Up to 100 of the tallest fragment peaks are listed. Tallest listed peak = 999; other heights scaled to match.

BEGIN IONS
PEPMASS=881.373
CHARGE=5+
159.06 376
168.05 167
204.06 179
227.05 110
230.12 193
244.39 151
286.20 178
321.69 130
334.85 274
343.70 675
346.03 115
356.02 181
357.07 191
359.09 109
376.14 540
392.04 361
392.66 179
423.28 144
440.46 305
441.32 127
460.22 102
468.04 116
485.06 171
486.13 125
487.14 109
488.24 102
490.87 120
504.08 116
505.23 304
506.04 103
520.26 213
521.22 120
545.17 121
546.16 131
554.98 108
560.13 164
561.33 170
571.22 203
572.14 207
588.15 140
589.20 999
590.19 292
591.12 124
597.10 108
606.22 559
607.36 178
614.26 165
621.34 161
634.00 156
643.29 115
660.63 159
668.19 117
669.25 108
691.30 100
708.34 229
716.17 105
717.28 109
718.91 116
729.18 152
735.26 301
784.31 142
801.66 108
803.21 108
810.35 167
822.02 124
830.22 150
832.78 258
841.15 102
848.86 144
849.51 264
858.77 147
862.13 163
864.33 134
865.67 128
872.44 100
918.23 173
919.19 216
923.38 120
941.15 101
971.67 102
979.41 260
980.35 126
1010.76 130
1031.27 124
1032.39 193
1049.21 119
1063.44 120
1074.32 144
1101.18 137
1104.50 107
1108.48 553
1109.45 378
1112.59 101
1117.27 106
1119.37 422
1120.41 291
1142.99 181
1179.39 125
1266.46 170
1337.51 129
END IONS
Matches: unassigned

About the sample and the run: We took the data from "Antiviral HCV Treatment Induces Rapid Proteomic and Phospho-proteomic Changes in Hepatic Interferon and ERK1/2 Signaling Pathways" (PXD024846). The analysed material came from Homo sapiens. Lysates reduced, alkylated, methanol/chloroform precipitated, LysC/trypsin digested, TMT10plex labelled, pooled; Fe-NTA phosphopeptide enrichment; nanoLC C18 Orbitrap, SPS-MS3 (HCD) and a second HCD-MS2 ion-trap analysis. Sample details: material: liver biopsy; clinical group: chronic hepatitis C virus infection; treatment: before and after direct-acting antiviral therapy mixed in TMT plex. The peptides were measured on Orbitrap Fusion. Fragment masses are of low resolution, good to about 0.5 m/z.